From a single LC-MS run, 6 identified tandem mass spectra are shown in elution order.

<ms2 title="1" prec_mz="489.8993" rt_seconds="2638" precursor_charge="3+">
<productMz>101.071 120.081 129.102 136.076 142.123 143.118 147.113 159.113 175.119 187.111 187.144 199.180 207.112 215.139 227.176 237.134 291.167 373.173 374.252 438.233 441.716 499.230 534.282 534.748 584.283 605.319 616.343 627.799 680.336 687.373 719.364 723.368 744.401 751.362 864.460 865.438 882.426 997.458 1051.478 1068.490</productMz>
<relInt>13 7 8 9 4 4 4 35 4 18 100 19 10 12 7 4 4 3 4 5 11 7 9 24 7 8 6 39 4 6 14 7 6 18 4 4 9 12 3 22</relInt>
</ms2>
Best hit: VHSSC(+57.02)ATGDIFGSK selected as M+2 [fairly high]
Theoretical neutral mass: 1464.6667 Da
Backbone bonds with an ion: 5 of 13
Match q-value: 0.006
Precursor neutral mass: 1466.676 Da (M+2 peak)
Order taken from the database: V1-H2, S3-T7, G8-I10, G12-S13
Labelled peaks: 129.102 y1-H2O | 120.081 imm. F | 723.368 y7 | 438.233 y4 | 147.113 y1 | 291.167 y3 | 237.134 b2

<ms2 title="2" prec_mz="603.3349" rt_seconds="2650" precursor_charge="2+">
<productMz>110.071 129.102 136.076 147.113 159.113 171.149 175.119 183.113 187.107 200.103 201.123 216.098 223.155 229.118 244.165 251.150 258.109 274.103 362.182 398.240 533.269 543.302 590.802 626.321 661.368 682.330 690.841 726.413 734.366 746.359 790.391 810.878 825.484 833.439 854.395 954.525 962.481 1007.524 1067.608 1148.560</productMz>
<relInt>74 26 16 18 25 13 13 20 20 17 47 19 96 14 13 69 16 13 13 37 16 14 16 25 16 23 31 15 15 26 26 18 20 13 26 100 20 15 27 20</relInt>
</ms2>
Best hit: HIEVITNPGPK selected as M+1 [fairly high]
Theoretical neutral mass: 1203.6612 Da
Backbone bonds with an ion: 7 of 10
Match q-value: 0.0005
Precursor neutral mass: 1204.655 Da (M+1 peak)
Order taken from the database: I5-N7, P8-G9
Labelled peaks: 954.525 y9 | 223.155 a2 | 110.071 imm. H | 251.150 b2 | 201.123 int EV-CO | 398.240 y4 | 1067.608 y10 | 129.102 y1-H2O | 825.484 y8 | 216.098 int TN | 147.113 y1 | 726.413 y7 | 229.118 int EV | 362.182 b3-H2O | 244.165 y2

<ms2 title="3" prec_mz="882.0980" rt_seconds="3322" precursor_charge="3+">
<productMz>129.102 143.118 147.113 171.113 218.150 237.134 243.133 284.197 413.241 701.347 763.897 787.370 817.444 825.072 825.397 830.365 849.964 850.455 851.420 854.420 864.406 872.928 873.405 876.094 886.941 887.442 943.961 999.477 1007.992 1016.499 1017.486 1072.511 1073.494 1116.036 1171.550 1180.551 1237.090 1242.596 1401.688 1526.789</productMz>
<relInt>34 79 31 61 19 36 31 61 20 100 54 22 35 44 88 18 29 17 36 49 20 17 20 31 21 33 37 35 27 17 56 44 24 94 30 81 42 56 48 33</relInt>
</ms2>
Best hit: GLLESEQNAGKDPSSLYSKEEYAK selected as M+1 [high]
Theoretical neutral mass: 2642.2712 Da
Backbone bonds with an ion: 14 of 23
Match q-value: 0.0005
Precursor neutral mass: 2643.272 Da (M+1 peak)
Order taken from the database: G1-L2, K11-D12, P13-L16, S18-Y22
Labelled peaks: 701.347 y12(2+) | 1116.036 y20(2+) | 1180.551 y21(2+) | 143.118 a2 | 171.113 b2 | 284.197 b3 | 1242.596 b12 | 1017.486 y8 | 854.420 y7 | 1401.688 y12 | 1072.511 y19(2+) | 1237.090 y22(2+) | 943.961 y17(2+) | 851.420 y15(2+) | 999.477 b10 | 129.102 y1-H2O | 887.442 y16(2+) iso1 | 147.113 y1 | 243.133 int LE | 876.094 p-NH3(3+) | 1171.550 y21-H2O(2+) | 1007.992 y18(2+) | 787.370 y21(3+) | 886.941 y16(2+) | 413.241 b4 | 218.150 y2

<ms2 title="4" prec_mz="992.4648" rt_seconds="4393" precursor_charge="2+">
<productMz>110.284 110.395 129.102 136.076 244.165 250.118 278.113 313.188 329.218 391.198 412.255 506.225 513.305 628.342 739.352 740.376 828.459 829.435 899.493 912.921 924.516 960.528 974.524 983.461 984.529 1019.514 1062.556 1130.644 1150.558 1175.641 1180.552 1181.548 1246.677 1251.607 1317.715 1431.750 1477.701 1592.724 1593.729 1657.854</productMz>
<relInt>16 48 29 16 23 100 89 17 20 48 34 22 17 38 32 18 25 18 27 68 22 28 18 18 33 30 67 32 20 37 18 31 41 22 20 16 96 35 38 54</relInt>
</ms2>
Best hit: NYLDPETMSNAYATPAPK selected as M+1 [high]
Theoretical neutral mass: 1981.9091 Da
Backbone bonds with an ion: 9 of 17
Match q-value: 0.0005
Precursor neutral mass: 1982.915 Da (M+1 peak)
Order taken from the database: N1-Y2, P5-E6, S9-A13, P15-A16, P17-K18
Labelled peaks: 250.118 a2 | 1477.701 y14 | 278.113 b2 | 391.198 b3 | 1593.729 y15 iso1 | 1592.724 y15 | 412.255 y4 | 739.352 y14(2+) | 1019.514 y10 | 129.102 y1-H2O | 244.165 y2 | 506.225 b4 | 1251.607 y12 | 1150.558 y11 | 513.305 y5 | 136.076 imm. Y

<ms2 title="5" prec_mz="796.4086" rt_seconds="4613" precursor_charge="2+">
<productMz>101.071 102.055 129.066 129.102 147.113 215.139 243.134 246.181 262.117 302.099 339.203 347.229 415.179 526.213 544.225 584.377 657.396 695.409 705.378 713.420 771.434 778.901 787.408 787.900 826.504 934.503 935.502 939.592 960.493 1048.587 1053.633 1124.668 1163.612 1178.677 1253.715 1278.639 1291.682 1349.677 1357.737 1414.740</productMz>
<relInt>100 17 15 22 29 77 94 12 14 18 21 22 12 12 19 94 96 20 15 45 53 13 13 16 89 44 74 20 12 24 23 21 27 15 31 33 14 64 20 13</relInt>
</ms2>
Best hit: LEADDLYNPGGVSLK selected as M+1 [high]
Theoretical neutral mass: 1589.7937 Da
Backbone bonds with an ion: 7 of 14
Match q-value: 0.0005
Precursor neutral mass: 1590.803 Da (M+1 peak)
Order taken from the database: L1-E2, A3-D5, P9-V12, S13-L14
Labelled peaks: 657.396 y7 | 243.134 b2 | 215.139 a2 | 935.502 y9 iso1 | 771.434 y8 | 934.503 y9 | 147.113 y1 | 129.102 y1-H2O | 347.229 y3 | 544.225 b5 | 302.099 int ADD | 102.055 imm. E | 526.213 b5-H2O

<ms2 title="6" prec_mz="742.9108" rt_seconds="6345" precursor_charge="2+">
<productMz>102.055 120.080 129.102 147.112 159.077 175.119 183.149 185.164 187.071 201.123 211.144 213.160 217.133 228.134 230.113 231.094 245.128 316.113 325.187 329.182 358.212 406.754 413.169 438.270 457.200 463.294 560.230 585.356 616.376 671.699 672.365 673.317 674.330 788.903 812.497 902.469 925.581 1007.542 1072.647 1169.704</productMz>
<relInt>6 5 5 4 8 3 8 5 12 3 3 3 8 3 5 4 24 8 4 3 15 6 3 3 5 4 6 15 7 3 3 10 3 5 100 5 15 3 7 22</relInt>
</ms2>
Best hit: N(+0.98)AEPFLPVGTVIAR [high]
Theoretical neutral mass: 1483.8035 Da
Backbone bonds with an ion: 7 of 13
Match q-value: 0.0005
Precursor neutral mass: 1483.807 Da
Order taken from the database: N1-A2, P7-V8, G9-A13
Labelled peaks: 812.497 y8 | 245.128 int PF | 1169.704 y11 | 925.581 y9 | 585.356 y11(2+) | 358.212 int PFL | 187.071 b2 | 673.317 b6 | 316.113 b3 | 217.133 int PF-CO | 159.077 a2 | 183.149 int LP-CO | 1072.647 y10 | 616.376 y6 | 560.230 b5 | 406.754 y8(2+) | 102.055 imm. E | 185.164 int VI-CO | 120.080 imm. F | 463.294 y9(2+) | 211.144 int LP | 413.169 b4 | 175.119 y1 | 213.160 int VI | 201.123 int TV

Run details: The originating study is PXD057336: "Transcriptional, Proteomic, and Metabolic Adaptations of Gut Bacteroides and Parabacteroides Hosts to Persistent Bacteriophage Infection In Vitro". Peptides were produced with trypsin as the protease. Data were collected with HCD fragmentation on Orbitrap Exploris 480.